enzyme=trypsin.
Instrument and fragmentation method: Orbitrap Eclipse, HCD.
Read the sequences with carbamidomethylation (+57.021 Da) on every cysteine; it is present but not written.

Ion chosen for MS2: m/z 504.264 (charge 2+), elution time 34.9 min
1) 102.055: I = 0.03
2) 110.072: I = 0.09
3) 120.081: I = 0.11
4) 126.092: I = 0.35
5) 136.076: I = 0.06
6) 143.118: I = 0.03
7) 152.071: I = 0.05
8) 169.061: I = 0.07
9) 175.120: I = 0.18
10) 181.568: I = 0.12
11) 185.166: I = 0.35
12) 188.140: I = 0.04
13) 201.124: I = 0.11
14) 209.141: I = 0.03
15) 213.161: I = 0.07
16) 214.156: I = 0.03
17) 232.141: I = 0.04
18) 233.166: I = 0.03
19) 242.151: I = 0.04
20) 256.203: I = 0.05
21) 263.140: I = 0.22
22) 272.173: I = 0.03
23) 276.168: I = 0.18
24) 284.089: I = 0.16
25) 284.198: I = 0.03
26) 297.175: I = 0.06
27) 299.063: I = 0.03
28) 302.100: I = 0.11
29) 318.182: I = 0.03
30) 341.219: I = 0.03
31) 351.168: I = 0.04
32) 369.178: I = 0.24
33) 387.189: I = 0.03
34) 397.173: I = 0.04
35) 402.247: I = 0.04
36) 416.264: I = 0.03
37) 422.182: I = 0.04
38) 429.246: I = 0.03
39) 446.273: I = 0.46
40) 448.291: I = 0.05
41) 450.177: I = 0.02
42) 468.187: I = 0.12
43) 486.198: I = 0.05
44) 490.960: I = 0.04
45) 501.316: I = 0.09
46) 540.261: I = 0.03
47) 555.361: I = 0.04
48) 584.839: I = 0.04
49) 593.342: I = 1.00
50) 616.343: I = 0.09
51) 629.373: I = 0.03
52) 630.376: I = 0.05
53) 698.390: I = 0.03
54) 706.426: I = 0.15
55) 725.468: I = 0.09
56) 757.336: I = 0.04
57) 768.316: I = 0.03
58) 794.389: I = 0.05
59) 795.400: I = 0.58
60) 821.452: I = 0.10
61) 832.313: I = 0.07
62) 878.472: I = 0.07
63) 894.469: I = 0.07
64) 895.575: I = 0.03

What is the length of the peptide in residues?
8 residues.

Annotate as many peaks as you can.
102.06: a1, 120.08: imm(F), 126.09: imm(K(ac)-NH3), 143.12: imm(K(ac)), 169.06: b2-H2O, 175.12: y1, 276.17: y2, 284.09: b3-H2O, 297.18: y4++, 302.10: b3, 318.18: internal FK(ac), 397.17: b4-H2O, 429.25: y3-NH3, 446.27: y3, 593.34: y4, 706.43: y5, 821.45: y6, 878.47: y7

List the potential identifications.
EGDIFK(ac)TR (confident)

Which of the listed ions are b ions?
b3.

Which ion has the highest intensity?
Identity of m/z 593.342: y4 - the last 4 residues (FKTR), charge 1+.